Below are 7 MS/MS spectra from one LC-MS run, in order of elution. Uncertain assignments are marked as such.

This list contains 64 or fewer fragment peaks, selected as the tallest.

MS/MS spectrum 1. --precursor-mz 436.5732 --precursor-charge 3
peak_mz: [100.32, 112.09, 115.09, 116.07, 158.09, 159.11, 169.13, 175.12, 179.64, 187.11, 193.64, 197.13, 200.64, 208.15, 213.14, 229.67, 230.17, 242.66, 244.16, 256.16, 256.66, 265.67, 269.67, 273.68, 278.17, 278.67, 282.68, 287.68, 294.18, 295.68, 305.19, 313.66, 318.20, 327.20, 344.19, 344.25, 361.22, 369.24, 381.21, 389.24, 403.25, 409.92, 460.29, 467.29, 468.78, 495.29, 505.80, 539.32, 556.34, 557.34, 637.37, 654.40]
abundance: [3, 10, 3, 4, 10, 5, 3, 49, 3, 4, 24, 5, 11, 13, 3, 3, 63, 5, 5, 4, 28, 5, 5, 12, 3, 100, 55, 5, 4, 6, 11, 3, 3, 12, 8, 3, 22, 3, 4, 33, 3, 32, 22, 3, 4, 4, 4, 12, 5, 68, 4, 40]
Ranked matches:
#1 [+229.1629]-RTS[+79.9663]PPVSVR [95%]
Modified residues: a TMT 6/10/11-plex tag on the N-terminus and phosphorylation on S3; Molecular formula: C50[13C]4H96N16[15N]O18P; Precursor mass error: +1.2 ppm; Share of listed intensity explained: 54%; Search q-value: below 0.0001; Protein's organism: Mus musculus; Precursor neutral mass: 1306.698 Da; Residues whose order the peaks leave open: S7-V8
Peaks accounted for: 112.09 (Imm-R-NH3), 158.09 (y1-NH3), 159.11 (int VS-CO), 169.13 (int PV-CO), 175.12 (y1), 187.11 (int VS), 193.64 (b1++), 197.13 (int PV), 244.16 (b2++), 278.67 (b3-H3PO4++), 294.18 (int PPV), 327.20 (b4-H3PO4++), 344.19 (y3-NH3), 361.22 (y3), 381.21 (int PPVS), 460.29 (y4), 468.78 (b7-H3PO4++), 556.34 (b3-H3PO4), 557.34 (y5), 637.37 (y6-NH3), 654.40 (y6)

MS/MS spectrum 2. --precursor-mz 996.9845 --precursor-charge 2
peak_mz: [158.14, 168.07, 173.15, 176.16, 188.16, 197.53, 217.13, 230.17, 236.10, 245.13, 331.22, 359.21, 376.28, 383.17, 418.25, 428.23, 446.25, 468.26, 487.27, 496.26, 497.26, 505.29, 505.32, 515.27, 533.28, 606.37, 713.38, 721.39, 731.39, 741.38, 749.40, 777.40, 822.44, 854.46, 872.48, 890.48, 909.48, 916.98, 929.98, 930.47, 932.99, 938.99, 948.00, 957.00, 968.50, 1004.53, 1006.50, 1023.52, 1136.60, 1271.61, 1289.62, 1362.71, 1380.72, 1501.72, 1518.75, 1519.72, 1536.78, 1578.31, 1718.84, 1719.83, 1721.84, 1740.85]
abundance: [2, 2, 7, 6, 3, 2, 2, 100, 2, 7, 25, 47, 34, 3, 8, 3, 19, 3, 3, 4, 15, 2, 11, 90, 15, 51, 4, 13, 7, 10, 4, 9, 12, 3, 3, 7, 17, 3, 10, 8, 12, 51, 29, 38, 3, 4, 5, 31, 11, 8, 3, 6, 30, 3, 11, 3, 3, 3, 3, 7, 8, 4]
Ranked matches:
#1 [+229.1629]-ESS[+79.9663]PFINSTDTEK[+229.1629] [95%]
Modified residues: a TMT 6/10/11-plex tag on the N-terminus, phosphorylation on S3 and a TMT 6/10/11-plex tag on K13; Molecular formula: C77[13C]8H136N17[15N]2O33P; Precursor mass error: +2.5 ppm; Share of listed intensity explained: 66%; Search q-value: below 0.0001; Protein's organism: Mus musculus; Precursor neutral mass: 1991.954 Da; Residues whose order the peaks leave open: P4-F5
Peaks accounted for: 217.13 (int PF-CO), 230.17 (cleaved tag), 245.13 (int PF), 331.22 (a1), 359.21 (b1), 376.28 (y1), 418.25 (a2), 428.23 (b2-H2O), 446.25 (b2), 505.32 (y2), 515.27 (b3-H3PO4), 606.37 (y3), 721.39 (y4), 822.44 (y5), 872.48 (b6-H3PO4), 909.48 (y6), 948.00 (prec-H3PO4++), 1006.50 (y7-NH3), 1023.52 (y7), 1136.60 (y8), 1289.62 (b10-H3PO4), 1362.71 (y10-H2O), 1380.72 (y10), 1519.72 (b12-H3PO4), 1536.78 (y12-H3PO4)

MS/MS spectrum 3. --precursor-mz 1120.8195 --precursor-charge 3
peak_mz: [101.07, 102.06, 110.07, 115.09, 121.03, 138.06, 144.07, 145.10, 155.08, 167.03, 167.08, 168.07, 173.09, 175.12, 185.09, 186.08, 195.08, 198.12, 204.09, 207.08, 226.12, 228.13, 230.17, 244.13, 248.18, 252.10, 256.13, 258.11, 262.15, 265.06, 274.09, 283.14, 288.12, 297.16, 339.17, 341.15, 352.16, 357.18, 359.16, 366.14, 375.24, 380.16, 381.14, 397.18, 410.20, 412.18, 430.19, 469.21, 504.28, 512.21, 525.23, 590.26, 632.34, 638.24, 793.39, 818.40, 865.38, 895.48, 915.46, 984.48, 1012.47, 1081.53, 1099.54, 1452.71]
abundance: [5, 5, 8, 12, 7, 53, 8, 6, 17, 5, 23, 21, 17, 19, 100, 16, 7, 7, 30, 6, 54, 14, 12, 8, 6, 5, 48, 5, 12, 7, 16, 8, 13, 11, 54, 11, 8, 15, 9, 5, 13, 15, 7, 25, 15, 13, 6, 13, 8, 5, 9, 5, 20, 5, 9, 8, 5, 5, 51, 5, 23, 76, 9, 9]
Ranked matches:
#1 [+42.0106]-AAATADPGAGNPQAGDSSGGDSGGGLPS[+79.9663]PGEQELSR [90%]
Modified residues: acetylation on the N-terminus and phosphorylation on S28; Molecular formula: C131H207N42O60P; Precursor mass error: +5.7 ppm; Share of listed intensity explained: 70%; Protein's organism: Mus musculus; Precursor neutral mass: 3359.437 Da; Residues whose order the peaks leave open: A1-A2, A5-L26, P27-S28, G30-E31
Peaks accounted for: 101.07 (Imm-Q), 102.06 (Imm-E), 145.10 (int AT-CO), 155.08 (int PG), 167.08 (b2-H2O), 173.09 (int AT), 175.12 (y1), 185.09 (b2), 198.12 (int PQ-CO), 226.12 (int PQ), 228.13 (a3), 244.13 (y4-NH3++), 256.13 (b3), 258.11 (int EQ), 262.15 (y2), 265.06 (int PS[+79.9663]), 283.14 (int PGAG), 288.12 (int TAD), 297.16 (int PQA), 339.17 (b4-H2O), 341.15 (int ADPG), 357.18 (b4), 359.16 (int ATAD), 375.24 (y3), 397.18 (int GNPQ), 410.20 (b5-H2O), 412.18 (int PGEQ), 469.21 (int PQAGD), 504.28 (y4), 525.23 (b6-H2O), 590.26 (y10++), 632.34 (y5), 818.40 (y7), 915.46 (y8), 984.48 (y9-H3PO4), 1081.53 (y10-H3PO4), 1452.71 (y15-H3PO4)

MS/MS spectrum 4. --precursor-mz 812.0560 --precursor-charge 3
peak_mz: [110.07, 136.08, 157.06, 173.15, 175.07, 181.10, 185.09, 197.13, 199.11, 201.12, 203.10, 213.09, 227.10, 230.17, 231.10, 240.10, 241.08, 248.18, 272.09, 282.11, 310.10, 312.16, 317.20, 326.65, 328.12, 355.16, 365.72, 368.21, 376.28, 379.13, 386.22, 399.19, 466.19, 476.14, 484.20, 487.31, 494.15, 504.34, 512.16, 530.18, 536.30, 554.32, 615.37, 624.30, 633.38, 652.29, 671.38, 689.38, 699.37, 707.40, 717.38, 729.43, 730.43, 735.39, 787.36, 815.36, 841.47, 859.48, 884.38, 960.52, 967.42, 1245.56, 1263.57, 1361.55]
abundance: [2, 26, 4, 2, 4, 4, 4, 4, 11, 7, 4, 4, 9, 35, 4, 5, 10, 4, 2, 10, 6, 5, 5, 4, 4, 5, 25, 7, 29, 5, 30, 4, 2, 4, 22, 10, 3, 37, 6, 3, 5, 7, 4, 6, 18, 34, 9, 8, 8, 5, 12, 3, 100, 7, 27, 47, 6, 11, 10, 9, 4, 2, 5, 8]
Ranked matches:
#1 [+229.1629]-SS[+79.9663]APYPT[+79.9663]HC[+57.0215]LSSPQRK[+229.1629] [30%]
#2 [+229.1629]-SAS[+79.9663]PYPT[+79.9663]HC[+57.0215]LSSPQRK[+229.1629] [25%]
#3 [+229.1629]-SAS[+79.9663]PYPTHC[+57.0215]LSS[+79.9663]PQRK[+229.1629] [10%]
Precursor neutral mass: 2433.146 Da
Peaks accounted for for the first candidate: 110.07 (Imm-H), 136.08 (Imm-Y), 230.17 (cleaved tag), 317.20 (b1), 376.28 (y1), 386.22 (b2-H3PO4), 466.19 (b2-H2O), 484.20 (b2), 554.32 (b4-H3PO4), 624.30 (a4), 652.29 (b4), 717.38 (b5-H3PO4), 787.36 (a5), 815.36 (b5)

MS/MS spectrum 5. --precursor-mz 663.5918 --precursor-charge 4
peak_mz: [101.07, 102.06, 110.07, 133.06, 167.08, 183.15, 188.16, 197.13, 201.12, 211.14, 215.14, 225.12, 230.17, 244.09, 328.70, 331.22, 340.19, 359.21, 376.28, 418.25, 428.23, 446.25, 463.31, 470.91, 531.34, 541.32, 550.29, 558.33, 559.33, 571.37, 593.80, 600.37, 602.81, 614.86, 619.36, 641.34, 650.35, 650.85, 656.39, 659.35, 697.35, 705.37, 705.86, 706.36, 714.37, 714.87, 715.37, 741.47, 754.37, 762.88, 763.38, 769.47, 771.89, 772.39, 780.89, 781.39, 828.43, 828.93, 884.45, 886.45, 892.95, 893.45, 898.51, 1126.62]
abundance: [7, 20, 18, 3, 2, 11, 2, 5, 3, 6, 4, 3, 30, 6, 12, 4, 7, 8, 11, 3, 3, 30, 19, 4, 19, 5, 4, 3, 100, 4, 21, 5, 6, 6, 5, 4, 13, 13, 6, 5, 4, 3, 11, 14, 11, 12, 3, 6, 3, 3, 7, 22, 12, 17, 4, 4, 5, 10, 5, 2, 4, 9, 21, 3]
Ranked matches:
#1 [+229.1629]-ESLPIELDQLSGRGS[+79.9663]C[+57.0215]HSK[+229.1629] [90%]
#2 [+229.1629]-ESLPIELDQLS[+79.9663]GRGSC[+57.0215]HSK[+229.1629] [10%]
Positional isomers that this scan does not fully resolve.
Modified residues: a TMT 6/10/11-plex tag on the N-terminus, phosphorylation on S15, carbamidomethylation on C16 and a TMT 6/10/11-plex tag on K19; Molecular formula: C103[13C]8H186N29[15N]2O39PS; Precursor mass error: +7.1 ppm; Share of listed intensity explained: 78%; Protein's organism: Mus musculus; Precursor neutral mass: 2650.338 Da; Residues whose order the peaks leave open: L7-D8, Q9-C16
Peaks accounted for for the first candidate: 101.07 (Imm-Q), 102.06 (Imm-E), 110.07 (Imm-H), 183.15 (int LP-CO), 201.12 (int SL), 211.14 (int LP), 230.17 (cleaved tag), 244.09 (int DQ), 331.22 (a1), 340.19 (int PIE), 359.21 (b1), 376.28 (y1), 418.25 (a2), 428.23 (b2-H2O), 446.25 (b2), 463.31 (y2), 531.34 (a3), 541.32 (b3-H2O), 550.29 (y8-H3PO4++), 559.33 (b3), 593.80 (y9-H3PO4++), 600.37 (y3), 650.35 (y10-H3PO4++), 650.85 (y10-H3PO4++ isotope), 656.39 (b4), 714.37 (y11-H3PO4++), 714.87 (y11-H3PO4++ isotope), 741.47 (a5), 769.47 (b5), 771.89 (y12-H3PO4++), 772.39 (y12-H3PO4++ isotope), 828.43 (y13-H3PO4++), 884.45 (prec+++), 886.45 (y6-H3PO4), 892.95 (y14-H3PO4++), 898.51 (b6), 1126.62 (b8)

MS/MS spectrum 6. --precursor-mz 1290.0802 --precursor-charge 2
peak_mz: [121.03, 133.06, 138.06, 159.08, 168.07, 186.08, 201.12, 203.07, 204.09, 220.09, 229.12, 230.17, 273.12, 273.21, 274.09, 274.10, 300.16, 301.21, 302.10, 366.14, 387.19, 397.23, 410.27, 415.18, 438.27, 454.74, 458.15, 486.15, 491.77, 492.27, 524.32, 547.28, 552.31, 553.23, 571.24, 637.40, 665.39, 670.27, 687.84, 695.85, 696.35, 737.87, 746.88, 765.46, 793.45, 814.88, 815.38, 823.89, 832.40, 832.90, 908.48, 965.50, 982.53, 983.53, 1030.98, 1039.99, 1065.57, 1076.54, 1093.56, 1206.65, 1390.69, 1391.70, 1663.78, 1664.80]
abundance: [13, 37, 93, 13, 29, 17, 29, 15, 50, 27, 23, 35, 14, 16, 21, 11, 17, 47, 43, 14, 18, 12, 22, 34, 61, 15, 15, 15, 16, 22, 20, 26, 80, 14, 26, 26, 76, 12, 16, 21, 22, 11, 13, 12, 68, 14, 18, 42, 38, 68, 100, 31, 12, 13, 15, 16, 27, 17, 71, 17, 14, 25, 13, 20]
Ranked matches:
#1 [+229.1629]-AHNLQDGQLS[+79.9663]DTGDLGEDIASN [90%]
#2 [+229.1629]-AHNLQDGQLSDT[+79.9663]GDLGEDIASN [5%]
Positional isomers that this scan does not fully resolve.
Modified residues: a TMT 6/10/11-plex tag on the N-terminus and phosphorylation on S10; Molecular formula: C99[13C]4H165N29[15N]O45P; Precursor mass error: +2.8 ppm; Share of listed intensity explained: 67%; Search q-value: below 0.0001; Protein's organism: Mus musculus; Precursor neutral mass: 2578.146 Da; Residues whose order the peaks leave open: S10-A20
Peaks accounted for for the first candidate: 133.06 (y1), 159.08 (int TG), 201.12 (int DL-CO), 203.07 (y2-NH3), 220.09 (y2), 229.12 (int DL), 230.17 (cleaved tag), 273.12 (y3-H2O), 273.21 (a1), 274.10 (y3-NH3), 300.16 (int LGE), 301.21 (b1), 302.10 (int GED), 387.19 (y4-NH3), 410.27 (a2), 415.18 (int DLGE), 438.27 (b2), 524.32 (a3), 552.31 (b3), 637.40 (a4), 665.39 (b4), 695.85 (b11-H3PO4++), 696.35 (b11-H3PO4++ isotope), 765.46 (a5), 793.45 (b5), 832.40 (b14-H3PO4++), 832.90 (b14-H3PO4++ isotope), 908.48 (b6), 965.50 (b7), 1065.57 (a8), 1076.54 (b8-NH3), 1093.56 (b8), 1206.65 (b9), 1390.69 (b11-H3PO4), 1663.78 (b14-H3PO4), 1664.80 (b14-H3PO4 isotope)

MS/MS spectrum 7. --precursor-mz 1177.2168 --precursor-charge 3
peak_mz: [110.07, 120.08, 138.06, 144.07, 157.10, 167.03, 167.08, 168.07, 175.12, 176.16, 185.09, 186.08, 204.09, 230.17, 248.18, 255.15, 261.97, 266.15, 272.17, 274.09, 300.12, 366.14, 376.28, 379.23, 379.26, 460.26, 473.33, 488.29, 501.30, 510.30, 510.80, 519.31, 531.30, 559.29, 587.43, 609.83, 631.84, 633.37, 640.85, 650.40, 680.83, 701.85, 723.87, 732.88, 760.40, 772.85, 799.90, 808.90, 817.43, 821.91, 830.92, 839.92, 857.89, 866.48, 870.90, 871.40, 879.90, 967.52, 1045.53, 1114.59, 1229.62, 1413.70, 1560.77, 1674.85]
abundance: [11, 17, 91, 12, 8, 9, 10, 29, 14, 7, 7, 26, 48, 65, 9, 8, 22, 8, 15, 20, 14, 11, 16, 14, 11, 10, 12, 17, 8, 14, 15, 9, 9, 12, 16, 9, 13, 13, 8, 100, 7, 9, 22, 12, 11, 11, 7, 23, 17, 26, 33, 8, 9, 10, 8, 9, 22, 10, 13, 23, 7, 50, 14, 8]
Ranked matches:
#1 [+229.1629]-K[+229.1629]TS[+79.9663]FDQDS[+79.9663]DVDIFPSDFTSEPPALPR [75%]
#2 [+229.1629]-K[+229.1629]T[+79.9663]SFDQDS[+79.9663]DVDIFPSDFTSEPPALPR [25%]
Positional isomers that this scan does not fully resolve.
Protein's organism: Mus musculus; Precursor neutral mass: 3528.629 Da
Peaks accounted for for the first candidate: 120.08 (Imm-F), 175.12 (y1), 230.17 (cleaved tag), 255.15 (y2-NH3), 266.15 (int PPA), 272.17 (y2), 300.12 (int PSD), 379.23 (int PPAL), 379.26 (b3-H3PO4++), 510.30 (b5-H3PO4++), 510.80 (b5-H3PO4++ isotope), 559.29 (b5++), 587.43 (b1), 631.84 (b7-H3PO4++), 633.37 (y6-NH3), 650.40 (y6), 680.83 (b7++), 772.85 (b9-H3PO4++), 866.48 (y8), 879.90 (b11-H3PO4++), 967.52 (y9), 1114.59 (y10), 1229.62 (y11), 1413.70 (y13), 1560.77 (y14)

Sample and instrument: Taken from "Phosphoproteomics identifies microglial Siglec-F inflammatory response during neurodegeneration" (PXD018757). The material is from Mus musculus. Sample conditions: method: TMT labelled, phosphopeptide enrichment, LC-MS/MS. Proteins were cut into peptides with trypsin. Peptide fragmentation: HCD.